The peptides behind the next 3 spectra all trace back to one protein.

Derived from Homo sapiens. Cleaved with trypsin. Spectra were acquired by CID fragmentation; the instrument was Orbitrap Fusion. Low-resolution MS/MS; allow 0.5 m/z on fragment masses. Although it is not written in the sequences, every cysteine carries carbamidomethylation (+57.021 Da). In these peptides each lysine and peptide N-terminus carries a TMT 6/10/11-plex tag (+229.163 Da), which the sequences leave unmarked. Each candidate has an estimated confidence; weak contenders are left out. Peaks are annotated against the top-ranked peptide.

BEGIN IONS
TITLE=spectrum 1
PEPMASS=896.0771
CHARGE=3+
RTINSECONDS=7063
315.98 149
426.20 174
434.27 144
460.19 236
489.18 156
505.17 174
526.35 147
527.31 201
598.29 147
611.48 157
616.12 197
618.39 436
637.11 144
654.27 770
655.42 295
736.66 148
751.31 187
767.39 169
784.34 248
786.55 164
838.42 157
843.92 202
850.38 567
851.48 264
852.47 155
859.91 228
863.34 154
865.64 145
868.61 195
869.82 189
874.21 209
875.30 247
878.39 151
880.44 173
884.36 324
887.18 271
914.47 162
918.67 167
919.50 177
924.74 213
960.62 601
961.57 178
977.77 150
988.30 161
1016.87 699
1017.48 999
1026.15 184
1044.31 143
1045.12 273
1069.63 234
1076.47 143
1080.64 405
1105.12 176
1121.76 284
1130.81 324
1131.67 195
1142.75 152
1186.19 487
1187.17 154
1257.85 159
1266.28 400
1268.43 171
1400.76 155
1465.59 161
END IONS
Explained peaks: 315.98 -> y2, 460.19 -> b2, 526.35 -> y8 2+, 611.48 -> y10 2+, 618.39 -> b8 2+, 654.27 -> y5, 655.42 -> y5 13C, 751.31 -> b4, 767.39 -> y6, 850.38 -> b5, 851.48 -> b5 13C, 887.18 -> b13 2+, 914.47 -> y7, 960.62 -> b14 2+, 1016.87 -> b15 2+, 1186.19 -> b18 2+, 1266.28 -> b19 2+, 1465.59 -> b10
Best hit: DDQYVPQCDDLGHFIPLQCH
Match confidence: confident, 99%

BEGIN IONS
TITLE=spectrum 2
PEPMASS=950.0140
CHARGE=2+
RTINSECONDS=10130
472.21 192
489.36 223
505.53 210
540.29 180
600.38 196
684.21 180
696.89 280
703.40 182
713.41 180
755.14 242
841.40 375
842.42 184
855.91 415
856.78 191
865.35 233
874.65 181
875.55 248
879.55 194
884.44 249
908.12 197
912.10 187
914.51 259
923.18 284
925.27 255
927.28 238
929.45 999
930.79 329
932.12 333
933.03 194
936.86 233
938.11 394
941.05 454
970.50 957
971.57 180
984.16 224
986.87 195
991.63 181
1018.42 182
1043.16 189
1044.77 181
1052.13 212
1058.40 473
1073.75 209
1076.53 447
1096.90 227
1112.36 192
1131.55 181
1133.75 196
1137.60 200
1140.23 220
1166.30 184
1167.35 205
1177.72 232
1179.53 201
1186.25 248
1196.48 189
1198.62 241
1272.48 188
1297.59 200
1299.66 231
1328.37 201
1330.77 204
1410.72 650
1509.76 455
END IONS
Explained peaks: 472.21 -> y5-NH3, 600.38 -> b4, 703.40 -> y7, 713.41 -> b5, 841.40 -> b7, 842.42 -> b7 13C, 929.45 -> y9, 941.05 -> prec-H2O 2+, 970.50 -> b8, 971.57 -> b8 13C, 1058.40 -> y10, 1196.48 -> b10, 1297.59 -> b11, 1299.66 -> y13, 1410.72 -> b12, 1509.76 -> b13
Best hit: AGLELGAEPETIVNSGL
Match confidence: confident, 99%

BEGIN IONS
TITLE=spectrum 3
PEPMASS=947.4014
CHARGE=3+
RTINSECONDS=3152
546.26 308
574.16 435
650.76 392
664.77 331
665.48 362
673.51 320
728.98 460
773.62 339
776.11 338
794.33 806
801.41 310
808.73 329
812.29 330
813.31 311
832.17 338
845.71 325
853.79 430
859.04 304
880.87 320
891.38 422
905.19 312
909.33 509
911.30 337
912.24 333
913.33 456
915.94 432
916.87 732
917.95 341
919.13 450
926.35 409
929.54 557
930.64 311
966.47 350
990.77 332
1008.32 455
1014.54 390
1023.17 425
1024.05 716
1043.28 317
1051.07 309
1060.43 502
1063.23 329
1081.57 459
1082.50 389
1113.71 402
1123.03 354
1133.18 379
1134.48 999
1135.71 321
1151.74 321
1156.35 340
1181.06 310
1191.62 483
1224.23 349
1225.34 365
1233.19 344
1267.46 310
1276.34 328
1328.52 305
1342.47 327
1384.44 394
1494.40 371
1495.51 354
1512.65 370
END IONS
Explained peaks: 546.26 -> a3, 574.16 -> b3, 664.77 -> b11 2+, 728.98 -> b12 2+, 794.33 -> y6, 808.73 -> b13 2+, 853.79 -> y14 2+, 891.38 -> b6, 909.33 -> y7, 911.30 -> y15 2+, 916.87 -> b15 2+, 966.47 -> b16 2+, 1008.32 -> y8, 1024.05 -> b17 2+, 1134.48 -> b9, 1328.52 -> b11, 1384.44 -> y11
Best hit: ACLPGYAGDGHQCTDVDECSENR
Match confidence: confident, 99%

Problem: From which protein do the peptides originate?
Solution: Nidogen-2 (NID2, Q14112).

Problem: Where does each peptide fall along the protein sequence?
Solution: ACLPGYAGDGHQCTDVDECSENR (878-900), DDQYVPQCDDLGHFIPLQCH (1036-1055), AGLELGAEPETIVNSGL (1169-1185).

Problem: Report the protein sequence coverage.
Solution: 60 of the 1375 residues, or 4%.